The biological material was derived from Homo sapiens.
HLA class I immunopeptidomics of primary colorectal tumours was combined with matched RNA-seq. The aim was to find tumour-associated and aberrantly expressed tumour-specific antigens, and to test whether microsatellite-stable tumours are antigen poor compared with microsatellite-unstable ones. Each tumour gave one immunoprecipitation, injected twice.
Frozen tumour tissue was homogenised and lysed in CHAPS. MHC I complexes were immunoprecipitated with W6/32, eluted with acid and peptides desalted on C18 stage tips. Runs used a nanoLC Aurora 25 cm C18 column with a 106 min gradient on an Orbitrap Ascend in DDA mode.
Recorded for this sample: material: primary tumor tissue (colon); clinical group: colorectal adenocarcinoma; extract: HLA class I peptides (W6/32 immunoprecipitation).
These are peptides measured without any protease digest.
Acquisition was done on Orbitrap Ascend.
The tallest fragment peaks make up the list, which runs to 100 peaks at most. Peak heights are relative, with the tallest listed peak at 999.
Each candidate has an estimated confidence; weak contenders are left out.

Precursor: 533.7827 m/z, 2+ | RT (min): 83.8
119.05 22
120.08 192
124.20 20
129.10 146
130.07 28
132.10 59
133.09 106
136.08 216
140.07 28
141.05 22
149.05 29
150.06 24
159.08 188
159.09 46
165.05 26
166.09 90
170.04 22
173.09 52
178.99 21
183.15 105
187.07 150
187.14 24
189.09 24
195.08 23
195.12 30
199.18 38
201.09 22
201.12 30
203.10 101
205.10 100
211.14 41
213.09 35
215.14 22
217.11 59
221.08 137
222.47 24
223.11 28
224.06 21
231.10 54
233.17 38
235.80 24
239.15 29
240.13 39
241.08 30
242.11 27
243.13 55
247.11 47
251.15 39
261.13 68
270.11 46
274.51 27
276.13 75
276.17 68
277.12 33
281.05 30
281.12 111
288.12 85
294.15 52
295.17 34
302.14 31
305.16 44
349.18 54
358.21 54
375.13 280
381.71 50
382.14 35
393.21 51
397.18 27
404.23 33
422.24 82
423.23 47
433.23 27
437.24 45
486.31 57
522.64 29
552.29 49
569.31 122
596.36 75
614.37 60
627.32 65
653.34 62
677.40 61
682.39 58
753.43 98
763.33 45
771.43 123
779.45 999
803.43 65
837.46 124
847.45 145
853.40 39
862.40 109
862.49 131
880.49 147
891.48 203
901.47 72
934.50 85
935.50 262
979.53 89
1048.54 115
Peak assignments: 166.09 is y1; 294.15 is y2; 422.24 is y3; 569.31 is y4; 682.39 is y5; 779.45 is y6; 880.49 is y7; 187.07 is b2; 288.12 is b3; 901.47 is b8; 276.13 is y2-H2O; 277.12 is y2-NH3; 404.23 is y3-H2O; 381.71 is y6-NH3++; 862.49 is y7-H2O; 270.11 is b3-H2O; 627.32 is b6-H2O; 159.08 is a2; 358.21 is PLF internal; 486.31 is PLFK internal; 614.37 is PLFKQ internal; 120.08 is immonium F
Candidate sequences: {"GETPLFKQF": 0.85, "GETPIFKQF": 0.10}
Mass alone cannot separate the I and L versions.
Chemical formula: C51H75N11O14
Matched intensity: 37%
Bonds covered: 7 of 8